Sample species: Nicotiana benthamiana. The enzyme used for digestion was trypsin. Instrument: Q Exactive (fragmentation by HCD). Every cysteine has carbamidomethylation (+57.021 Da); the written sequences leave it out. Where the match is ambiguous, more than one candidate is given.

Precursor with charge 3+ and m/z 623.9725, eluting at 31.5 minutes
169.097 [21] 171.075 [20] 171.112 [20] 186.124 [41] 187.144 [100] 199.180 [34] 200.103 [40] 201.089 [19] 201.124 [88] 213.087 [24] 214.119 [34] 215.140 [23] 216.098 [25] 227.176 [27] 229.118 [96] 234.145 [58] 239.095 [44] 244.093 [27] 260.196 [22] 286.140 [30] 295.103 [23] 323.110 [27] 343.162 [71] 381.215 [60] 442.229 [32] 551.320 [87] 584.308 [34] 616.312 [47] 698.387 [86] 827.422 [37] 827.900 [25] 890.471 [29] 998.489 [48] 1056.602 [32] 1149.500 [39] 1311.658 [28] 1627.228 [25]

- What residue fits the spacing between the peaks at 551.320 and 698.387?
  That is a gap of 147.067, so it matches phenylalanine (F) (residue mass 147.068).

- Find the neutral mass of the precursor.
  1868.896 Da, calculated as (m/z − 1.00728) × 3.

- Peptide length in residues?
  It contains 17 residues.

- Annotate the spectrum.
  234.145 = y2, 381.215 = y3, 551.320 = y5, 698.387 = y6, 827.422 = y7, 998.489 = y9, 229.118 = b2, 343.162 = b3, 442.229 = b4, 201.124 = a2, 171.112 = int(GL), 186.124 = int(NV-CO), 214.119 = int(NV), 216.098 = int(SQ), 244.093 = int(EN)

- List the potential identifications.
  {"VENVSQNTGNEFGLFSK": "almost certain"}

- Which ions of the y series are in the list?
  y2, y3, y5, y6, y7 and y9.

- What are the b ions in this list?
  b2, b3 and b4.